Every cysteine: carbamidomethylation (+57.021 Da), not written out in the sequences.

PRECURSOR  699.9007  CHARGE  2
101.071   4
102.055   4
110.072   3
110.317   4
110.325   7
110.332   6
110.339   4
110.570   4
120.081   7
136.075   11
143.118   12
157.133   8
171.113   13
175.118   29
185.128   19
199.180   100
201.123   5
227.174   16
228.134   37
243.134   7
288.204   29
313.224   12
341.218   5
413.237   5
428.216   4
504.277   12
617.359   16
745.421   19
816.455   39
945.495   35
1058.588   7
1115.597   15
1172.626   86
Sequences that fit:
- LIGGLEAQLSELR, probability 0.99
PTMs: none
Theoretical neutral mass: 1397.7878 Da
Precursor error: -0.7 ppm
Share of listed intensity explained: 86%
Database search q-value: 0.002
Protein's organism: Homo sapiens
Neutral mass: 1397.787 Da
Marked peaks:
- 101.071: immonium Q
- 102.055: immonium E
- 143.118: IG-28 internal
- 171.113: IG internal
- 175.118: y1
- 199.180: a2
- 201.123: LS internal
- 227.174: b2
- 228.134: IGG internal
- 243.134: LE internal
- 288.204: y2
- 313.224: a4
- 341.218: b4
- 504.277: y4
- 617.359: y5
- 745.421: y6
- 816.455: y7
- 945.495: y8
- 1058.588: y9
- 1115.597: y10
- 1172.626: y11

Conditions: Source organism: Homo sapiens. Recorded for this sample: material: skin, inner arm (sun-protected). Proteolysis was carried out with trypsin. The peptides were measured on LTQ Orbitrap Velos.